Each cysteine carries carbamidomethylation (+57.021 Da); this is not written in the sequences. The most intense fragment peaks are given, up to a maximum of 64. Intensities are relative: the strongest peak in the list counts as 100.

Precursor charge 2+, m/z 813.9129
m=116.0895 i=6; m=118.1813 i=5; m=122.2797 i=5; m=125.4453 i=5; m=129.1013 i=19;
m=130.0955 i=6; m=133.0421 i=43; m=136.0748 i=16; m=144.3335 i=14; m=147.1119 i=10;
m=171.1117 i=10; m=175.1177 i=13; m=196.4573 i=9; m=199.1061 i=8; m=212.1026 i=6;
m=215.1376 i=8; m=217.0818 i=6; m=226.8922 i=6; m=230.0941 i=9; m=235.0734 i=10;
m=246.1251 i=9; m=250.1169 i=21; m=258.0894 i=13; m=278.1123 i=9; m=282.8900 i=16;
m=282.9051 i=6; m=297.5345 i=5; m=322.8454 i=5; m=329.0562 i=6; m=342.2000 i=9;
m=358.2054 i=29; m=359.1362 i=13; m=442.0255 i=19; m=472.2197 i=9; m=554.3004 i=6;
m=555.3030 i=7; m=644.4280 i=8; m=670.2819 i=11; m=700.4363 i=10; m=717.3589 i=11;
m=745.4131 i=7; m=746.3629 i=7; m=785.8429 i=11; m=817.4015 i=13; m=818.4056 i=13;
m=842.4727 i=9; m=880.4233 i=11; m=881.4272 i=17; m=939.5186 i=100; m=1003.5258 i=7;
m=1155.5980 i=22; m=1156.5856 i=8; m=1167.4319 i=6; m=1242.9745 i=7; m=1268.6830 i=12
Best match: TPCLSEPPAQGQLTK
P(correct): 99%
Chemical formula: C69H115N19O24S; Matched intensity: 40%; Bonds covered: 7 of 14; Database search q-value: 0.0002; Protein: Uncharacterized LOC115592155 (LOC115592155, A0A671VDG3); Observed mass: 1625.811 Da; Order not fixed by the main ion series: T1-P2, S5-E6, A9-T14
Identified fragments:
m=116.0895 i=6 "n/a"; m=118.1813 i=5 "n/a"; m=122.2797 i=5 "n/a"; m=125.4453 i=5 "n/a"; m=129.1013 i=19 "y_1-H2O";
m=130.0955 i=6 "n/a"; m=133.0421 i=43 "immonium C(cam)"; m=136.0748 i=16 "n/a"; m=144.3335 i=14 "n/a"; m=147.1119 i=10 "y_1";
m=171.1117 i=10 "a_2"; m=175.1177 i=13 "n/a"; m=196.4573 i=9 "n/a"; m=199.1061 i=8 "b_2"; m=212.1026 i=6 "n/a";
m=215.1376 i=8 "n/a"; m=217.0818 i=6 "n/a"; m=226.8922 i=6 "n/a"; m=230.0941 i=9 "n/a"; m=235.0734 i=10 "n/a";
m=246.1251 i=9 "n/a"; m=250.1169 i=21 "n/a"; m=258.0894 i=13 "n/a"; m=278.1123 i=9 "n/a"; m=282.8900 i=16 "n/a";
m=282.9051 i=6 "n/a"; m=297.5345 i=5 "n/a"; m=322.8454 i=5 "n/a"; m=329.0562 i=6 "n/a"; m=342.2000 i=9 "n/a";
m=358.2054 i=29 "n/a"; m=359.1362 i=13 "b_3"; m=442.0255 i=19 "n/a"; m=472.2197 i=9 "b_4"; m=554.3004 i=6 "n/a";
m=555.3030 i=7 "n/a"; m=644.4280 i=8 "n/a"; m=670.2819 i=11 "b_6-H2O"; m=700.4363 i=10 "n/a"; m=717.3589 i=11 "n/a";
m=745.4131 i=7 "y_7"; m=746.3629 i=7 "n/a"; m=785.8429 i=11 "n/a"; m=817.4015 i=13 "n/a"; m=818.4056 i=13 "n/a";
m=842.4727 i=9 "y_8"; m=880.4233 i=11 "n/a"; m=881.4272 i=17 "n/a"; m=939.5186 i=100 "y_9"; m=1003.5258 i=7 "n/a";
m=1155.5980 i=22 "y_11"; m=1156.5856 i=8 "n/a"; m=1167.4319 i=6 "n/a"; m=1242.9745 i=7 "n/a"; m=1268.6830 i=12 "y_12"

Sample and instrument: Taxonomy: Sparus aurata. The peptides result from digestion with trypsin. Instrument of acquisition: Q Exactive.